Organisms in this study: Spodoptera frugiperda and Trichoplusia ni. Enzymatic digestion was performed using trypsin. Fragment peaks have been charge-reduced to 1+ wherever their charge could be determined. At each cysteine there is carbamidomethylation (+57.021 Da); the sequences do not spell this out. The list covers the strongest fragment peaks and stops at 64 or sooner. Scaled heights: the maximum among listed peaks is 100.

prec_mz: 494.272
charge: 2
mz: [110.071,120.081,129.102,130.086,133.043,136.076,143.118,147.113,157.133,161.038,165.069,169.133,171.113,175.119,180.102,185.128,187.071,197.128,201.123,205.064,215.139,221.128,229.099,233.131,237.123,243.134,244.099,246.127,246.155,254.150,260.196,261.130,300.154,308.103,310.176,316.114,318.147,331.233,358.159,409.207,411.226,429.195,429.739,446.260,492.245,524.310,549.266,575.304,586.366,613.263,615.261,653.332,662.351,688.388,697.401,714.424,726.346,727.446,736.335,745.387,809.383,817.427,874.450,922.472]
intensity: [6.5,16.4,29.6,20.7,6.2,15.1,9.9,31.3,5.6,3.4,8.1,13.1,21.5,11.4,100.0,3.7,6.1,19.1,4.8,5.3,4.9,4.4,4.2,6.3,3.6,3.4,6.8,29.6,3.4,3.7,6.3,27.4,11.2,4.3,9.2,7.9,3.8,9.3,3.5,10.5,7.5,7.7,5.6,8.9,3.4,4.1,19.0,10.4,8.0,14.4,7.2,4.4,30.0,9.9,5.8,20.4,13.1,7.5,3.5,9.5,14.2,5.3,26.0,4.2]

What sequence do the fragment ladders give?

For the precursor at m/z 494.272 in charge state 2+, the neutral mass is 986.529 Da.

y-ion ladder, read starting at the C-terminus, from H2O plus a proton (19.018):
y1 147.113: +128.095 = K
y2 260.196: +113.083 = L/I
y3 331.233: +71.037 = A
y4 446.260: +115.027 = D
y5 575.304: +129.044 = E
y6 688.388: +113.084 = L/I
y7 817.427: +129.039 = E
y8 874.450: +57.023 = G
MH+ exceeds the last y ion by 113.09, corresponding to L/I

Reading the b ions from the N-terminus, with a proton (1.007) as the start:
b2 171.113: +170.106 = a gap (could be A + V, or G + L/I, in either order)
b3 300.154: +129.041 = E

The peptide that matches is LGEIEDAIK, with a calculated mass of 986.528 Da. Note that the steps do not separate L from I.

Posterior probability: 99%
Annotation: 147.113 [y1], 129.102 [y1-H2O], 874.450 [y8], 171.113 [b2], 130.086 [y1-NH3], 300.154 [b3], 575.304 [y5], 143.118 [a2], 688.388 [y6], 331.233 [y3], 446.260 [y4], 316.114 [internal-EDA], 429.195 [internal-GEIE], 260.196 [y2], 817.427 [y7], 358.159 [internal-IED]